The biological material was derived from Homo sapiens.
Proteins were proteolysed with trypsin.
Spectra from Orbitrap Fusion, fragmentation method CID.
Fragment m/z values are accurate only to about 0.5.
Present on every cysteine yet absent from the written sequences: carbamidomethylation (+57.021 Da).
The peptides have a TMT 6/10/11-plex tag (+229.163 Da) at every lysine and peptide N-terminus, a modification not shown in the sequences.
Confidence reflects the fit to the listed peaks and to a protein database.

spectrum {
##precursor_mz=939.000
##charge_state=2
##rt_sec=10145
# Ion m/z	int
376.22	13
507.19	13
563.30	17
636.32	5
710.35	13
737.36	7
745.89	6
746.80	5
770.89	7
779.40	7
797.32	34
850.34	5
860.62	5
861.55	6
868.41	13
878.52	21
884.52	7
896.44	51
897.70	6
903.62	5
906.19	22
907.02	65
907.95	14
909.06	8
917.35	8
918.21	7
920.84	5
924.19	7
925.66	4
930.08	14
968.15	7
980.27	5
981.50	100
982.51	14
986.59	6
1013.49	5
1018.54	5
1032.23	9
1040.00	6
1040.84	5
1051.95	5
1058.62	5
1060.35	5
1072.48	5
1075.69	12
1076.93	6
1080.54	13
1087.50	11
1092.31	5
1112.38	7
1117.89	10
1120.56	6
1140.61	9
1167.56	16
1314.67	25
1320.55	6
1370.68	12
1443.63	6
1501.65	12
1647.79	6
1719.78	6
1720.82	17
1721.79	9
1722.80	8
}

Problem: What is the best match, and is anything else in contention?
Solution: GFEFSVPFTEMK [0.99]

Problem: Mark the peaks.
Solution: 376.22 (y(1)+), 507.19 (y(2)+), 636.32 (y(3)+), 737.36 (y(4)+), 884.52 (y(5)+), 981.50 (y(6)+), 1080.54 (y(7)+), 1167.56 (y(8)+), 1314.67 (y(9)+), 1443.63 (y(10)+), 563.30 (b(3)+), 710.35 (b(4)+), 797.32 (b(5)+), 896.44 (b(6)+), 1140.61 (b(8)+), 1370.68 (b(10)+), 1501.65 (b(11)+), 779.40 (b(5)-H2O+), 878.52 (b(6)-H2O+), 868.41 (a(6)+), 930.08 (p-H2O++), 982.51 (y(6)+ iso1)